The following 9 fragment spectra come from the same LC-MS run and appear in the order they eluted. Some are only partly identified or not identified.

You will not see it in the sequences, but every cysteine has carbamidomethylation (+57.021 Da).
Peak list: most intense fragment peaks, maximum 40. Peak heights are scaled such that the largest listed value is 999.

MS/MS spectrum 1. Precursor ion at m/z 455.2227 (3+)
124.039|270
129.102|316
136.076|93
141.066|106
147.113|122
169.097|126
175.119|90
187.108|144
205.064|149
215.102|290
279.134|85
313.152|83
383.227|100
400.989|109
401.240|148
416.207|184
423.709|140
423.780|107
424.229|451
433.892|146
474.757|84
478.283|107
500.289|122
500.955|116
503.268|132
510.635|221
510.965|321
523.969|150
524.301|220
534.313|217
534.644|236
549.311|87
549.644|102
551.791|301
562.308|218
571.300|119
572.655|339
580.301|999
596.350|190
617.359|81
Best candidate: GM[+15.9949]GPGTPAGYGR[+14.0157]GR [long shot]
Fragment annotation:
136.076 immonium Y
141.066 b2-CH4SO
175.119 y1
205.064 b2
313.152 GPGT internal
424.229 y8^2
433.892 parent-CH4SO^3
474.757 y9^2
503.268 y10^2
551.791 y11^2
571.300 y12-H2O^2
580.301 y12^2

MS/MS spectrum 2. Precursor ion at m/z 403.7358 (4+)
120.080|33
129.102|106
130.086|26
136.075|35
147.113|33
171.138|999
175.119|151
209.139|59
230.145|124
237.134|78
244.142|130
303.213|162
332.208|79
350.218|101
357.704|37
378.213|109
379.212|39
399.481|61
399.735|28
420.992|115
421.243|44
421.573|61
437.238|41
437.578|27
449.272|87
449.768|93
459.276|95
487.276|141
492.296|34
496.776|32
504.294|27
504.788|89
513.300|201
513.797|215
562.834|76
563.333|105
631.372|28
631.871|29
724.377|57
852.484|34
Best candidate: HVLHVQLNRPNKR at M+1 [toss-up] / HVLHVQLNRPN[+0.9840]KR [long shot]
Protein's organism: Homo sapiens
Fragment annotation (top candidate):
175.119 y1
209.139 a2
237.134 b2
244.142 b4^2
303.213 y2
332.208 b3-H2O
350.218 b3
357.704 b6^2
421.243 y10^3
449.272 y7^2
487.276 b4
504.788 y8-NH3^2
513.300 y8^2
513.797 y8^2 13C
562.834 y9^2
563.333 y9^2 13C

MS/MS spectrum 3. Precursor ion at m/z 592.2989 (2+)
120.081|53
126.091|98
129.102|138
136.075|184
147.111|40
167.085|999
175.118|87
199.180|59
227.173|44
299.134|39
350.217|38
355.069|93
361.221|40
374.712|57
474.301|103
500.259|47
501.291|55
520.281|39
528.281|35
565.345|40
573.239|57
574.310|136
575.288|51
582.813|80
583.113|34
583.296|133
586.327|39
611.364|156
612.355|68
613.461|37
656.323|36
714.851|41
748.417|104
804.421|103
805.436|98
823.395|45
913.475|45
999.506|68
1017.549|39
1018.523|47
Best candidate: SGYQHHLSVR [near certain]
Intensity explained: 25%
Bonds covered: 5 of 9
Protein's organism: Homo sapiens
Fragment annotation:
136.075 immonium Y
175.118 y1
361.221 y3
374.712 y6^2
474.301 y4
573.239 b5
583.296 parent-H2O^2
611.364 y5
748.417 y6

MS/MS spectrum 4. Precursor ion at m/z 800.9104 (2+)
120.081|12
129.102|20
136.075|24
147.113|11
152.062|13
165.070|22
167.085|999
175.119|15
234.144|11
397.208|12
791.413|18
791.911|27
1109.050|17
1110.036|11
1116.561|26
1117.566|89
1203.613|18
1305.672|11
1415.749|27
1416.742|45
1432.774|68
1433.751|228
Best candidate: FAKAIADDQRSYSK at M+1 [very likely] / HRVQFGMYALYSK at M+1 [long shot]
Intensity explained: 6%
Bonds covered: 3 of 13
Protein's organism: Homo sapiens
Fragment annotation (top candidate):
120.081 immonium F
129.102 y1-H2O
136.075 immonium Y
147.113 y1
234.144 y2
397.208 y3
1203.613 b11

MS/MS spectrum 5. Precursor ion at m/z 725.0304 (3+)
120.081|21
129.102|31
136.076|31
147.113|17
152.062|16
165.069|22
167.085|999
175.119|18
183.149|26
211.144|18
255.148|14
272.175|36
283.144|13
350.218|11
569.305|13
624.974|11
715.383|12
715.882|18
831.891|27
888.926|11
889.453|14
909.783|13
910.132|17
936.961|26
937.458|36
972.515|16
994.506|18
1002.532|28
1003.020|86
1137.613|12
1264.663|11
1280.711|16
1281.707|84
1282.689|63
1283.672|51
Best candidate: WLPLYGCYFAQHGGIYVK at M+1 [toss-up]
Fragment annotation:
120.081 immonium F
129.102 y1-H2O
136.076 immonium Y
147.113 y1
272.175 a2
624.974 y16^3
831.891 y14^2
936.961 y16^2
937.458 y16^2 13C
972.515 y9

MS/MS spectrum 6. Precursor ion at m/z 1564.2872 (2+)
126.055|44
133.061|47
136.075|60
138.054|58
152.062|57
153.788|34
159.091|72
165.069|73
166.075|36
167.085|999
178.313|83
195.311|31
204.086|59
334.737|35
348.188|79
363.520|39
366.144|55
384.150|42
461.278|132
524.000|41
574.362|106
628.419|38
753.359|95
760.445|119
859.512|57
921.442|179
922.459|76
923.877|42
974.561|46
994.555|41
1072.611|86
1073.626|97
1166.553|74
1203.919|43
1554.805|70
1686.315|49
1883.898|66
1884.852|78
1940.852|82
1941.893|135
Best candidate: ALYLLWVNVLGPWFTADSGTPAPEHNEK at M+2 [very likely]
Intensity explained: 33%
Bonds covered: 10 of 27
Protein's organism: Homo sapiens
Fragment annotation:
136.075 immonium Y
159.091 immonium W
348.188 b3
461.278 b4
574.362 b5
753.359 y6
760.445 b6
859.512 b7
921.442 y8
1072.611 b9
1166.553 y11
1554.805 parent-NH3^2
1940.852 y18

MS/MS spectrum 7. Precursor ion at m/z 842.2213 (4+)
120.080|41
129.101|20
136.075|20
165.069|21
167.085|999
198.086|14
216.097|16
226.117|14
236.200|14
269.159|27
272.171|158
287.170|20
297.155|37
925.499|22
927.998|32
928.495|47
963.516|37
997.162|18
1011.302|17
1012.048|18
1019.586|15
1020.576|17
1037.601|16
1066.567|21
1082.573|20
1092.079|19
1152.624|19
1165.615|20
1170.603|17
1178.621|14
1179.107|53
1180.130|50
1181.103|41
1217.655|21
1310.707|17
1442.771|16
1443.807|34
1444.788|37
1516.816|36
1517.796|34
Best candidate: VNKYVNLVMYFLFRLAPQAYLTHFFLR at M+2 [long shot]
Fragment annotation:
120.080 immonium F
136.075 immonium Y
1217.655 y19^2

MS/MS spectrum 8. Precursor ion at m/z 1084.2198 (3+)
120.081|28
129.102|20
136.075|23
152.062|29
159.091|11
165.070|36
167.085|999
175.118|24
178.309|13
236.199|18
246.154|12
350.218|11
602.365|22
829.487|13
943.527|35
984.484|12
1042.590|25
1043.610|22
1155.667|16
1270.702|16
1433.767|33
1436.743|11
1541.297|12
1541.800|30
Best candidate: YVM[+15.9949]TFLNVLNFGDQGVYDIVNNLGSLVAR at M+3 [very likely]
Intensity explained: 18%
Bonds covered: 10 of 28
Protein's organism: Homo sapiens
Fragment annotation:
120.081 immonium F
136.075 immonium Y
175.118 y1
246.154 y2
602.365 y6
829.487 y8
943.527 y9
984.484 b8
1042.590 y10
1155.667 y11
1270.702 y12
1433.767 y13

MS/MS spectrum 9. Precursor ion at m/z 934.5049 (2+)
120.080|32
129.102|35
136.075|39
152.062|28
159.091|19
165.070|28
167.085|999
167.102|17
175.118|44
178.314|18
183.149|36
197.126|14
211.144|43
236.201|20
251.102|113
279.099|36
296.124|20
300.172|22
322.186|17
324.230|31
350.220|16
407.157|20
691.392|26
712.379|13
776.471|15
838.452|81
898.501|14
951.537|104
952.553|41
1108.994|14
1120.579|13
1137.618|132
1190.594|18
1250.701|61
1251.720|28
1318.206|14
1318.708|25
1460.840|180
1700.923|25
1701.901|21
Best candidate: DYQPLLWIFQQLFR at M+1 [very likely]
Intensity explained: 38%
Bonds covered: 9 of 13
Protein's organism: Homo sapiens
Fragment annotation:
120.080 immonium F
136.075 immonium Y
159.091 immonium W
175.118 y1
251.102 a2
279.099 b2
322.186 y2
324.230 PLL internal
407.157 b3
691.392 y5
838.452 y6
951.537 y7
1120.579 y8-NH3
1137.618 y8
1250.701 y9
1460.840 y11

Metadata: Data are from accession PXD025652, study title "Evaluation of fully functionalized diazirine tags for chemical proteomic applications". The specimen is from Homo sapiens. Cleaved with trypsin. Acquisition: HCD on Orbitrap Fusion Lumos.